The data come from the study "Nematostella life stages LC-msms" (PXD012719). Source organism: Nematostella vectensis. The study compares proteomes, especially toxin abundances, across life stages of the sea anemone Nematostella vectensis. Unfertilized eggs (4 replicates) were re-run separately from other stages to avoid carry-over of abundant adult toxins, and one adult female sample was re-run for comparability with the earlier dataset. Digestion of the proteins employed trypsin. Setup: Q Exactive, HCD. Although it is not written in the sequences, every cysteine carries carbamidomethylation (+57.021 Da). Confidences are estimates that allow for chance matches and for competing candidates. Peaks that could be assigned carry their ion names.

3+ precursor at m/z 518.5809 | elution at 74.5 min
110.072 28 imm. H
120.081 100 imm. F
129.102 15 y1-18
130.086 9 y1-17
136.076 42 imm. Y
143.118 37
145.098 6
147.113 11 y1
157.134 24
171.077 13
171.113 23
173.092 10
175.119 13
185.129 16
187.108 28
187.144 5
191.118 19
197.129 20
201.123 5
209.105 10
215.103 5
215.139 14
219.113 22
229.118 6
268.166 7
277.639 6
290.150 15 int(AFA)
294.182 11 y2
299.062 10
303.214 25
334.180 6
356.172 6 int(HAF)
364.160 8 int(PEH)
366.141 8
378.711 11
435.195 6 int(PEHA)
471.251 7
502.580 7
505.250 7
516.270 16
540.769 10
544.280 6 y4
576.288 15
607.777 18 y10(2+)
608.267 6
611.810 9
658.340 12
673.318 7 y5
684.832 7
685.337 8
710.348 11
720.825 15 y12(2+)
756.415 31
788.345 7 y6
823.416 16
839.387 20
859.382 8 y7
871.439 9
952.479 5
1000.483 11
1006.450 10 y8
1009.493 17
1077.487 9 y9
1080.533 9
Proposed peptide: LPEHAFADESYFK - near certain
PTMs: none | Chemical formula: C73H100N16O22 | Monoisotopic mass: 1552.7198 Da | Matched intensity: 36% | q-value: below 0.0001 | Protein: Large ribosomal subunit protein eL6 (NEMVEDRAFT_v1g236919, A7S4S4) | Protein positions: 164-176 | Species: Nematostella vectensis | Precursor neutral mass: 1552.721 Da | Stretches of unproven order: P2-E3, S10-Y11